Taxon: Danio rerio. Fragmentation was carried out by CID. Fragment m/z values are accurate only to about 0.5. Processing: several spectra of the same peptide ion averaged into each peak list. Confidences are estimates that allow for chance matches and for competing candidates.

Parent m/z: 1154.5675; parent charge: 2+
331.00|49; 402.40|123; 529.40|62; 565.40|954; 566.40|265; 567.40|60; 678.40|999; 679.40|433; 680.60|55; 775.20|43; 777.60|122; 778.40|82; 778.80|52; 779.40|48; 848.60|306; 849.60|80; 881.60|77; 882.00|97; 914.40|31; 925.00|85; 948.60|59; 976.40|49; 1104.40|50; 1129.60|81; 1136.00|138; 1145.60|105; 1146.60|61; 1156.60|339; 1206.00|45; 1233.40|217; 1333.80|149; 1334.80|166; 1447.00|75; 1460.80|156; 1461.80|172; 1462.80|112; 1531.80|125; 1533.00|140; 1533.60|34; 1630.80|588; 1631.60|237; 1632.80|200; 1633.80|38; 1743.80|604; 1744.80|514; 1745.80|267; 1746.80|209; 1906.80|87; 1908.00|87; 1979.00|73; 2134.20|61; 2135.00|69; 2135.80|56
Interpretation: Q(pyro)GQYSPM(ox)AIEEQVAVIYAGVR
Chance of being right: 99%
Mods: cyclisation to pyroglutamate on Q1 and oxidation on M7
Formula: C102H158N26O33S
Order not shown by the fragments: Q1-Y4, P6-A8, Q12-V13, A18-V20
Annotated peaks:
402.40: y4
529.40: b5-H2O
565.40: y5
566.40: y5 isotope
678.40: y6
679.40: y6 isotope
777.60: y7
848.60: y8
849.60: y8 isotope
881.60: y16++
925.00: y17++
1104.40: b10
1145.60: precursor-H2O++
1233.40: b11
1333.80: y12
1447.00: y13
1460.80: b13
1461.80: b13 isotope
1531.80: b14
1533.00: b14 isotope
1630.80: b15
1743.80: b16
1744.80: b16 isotope
1906.80: b17
1908.00: b17 isotope
2134.20: b20
2135.00: b20 isotope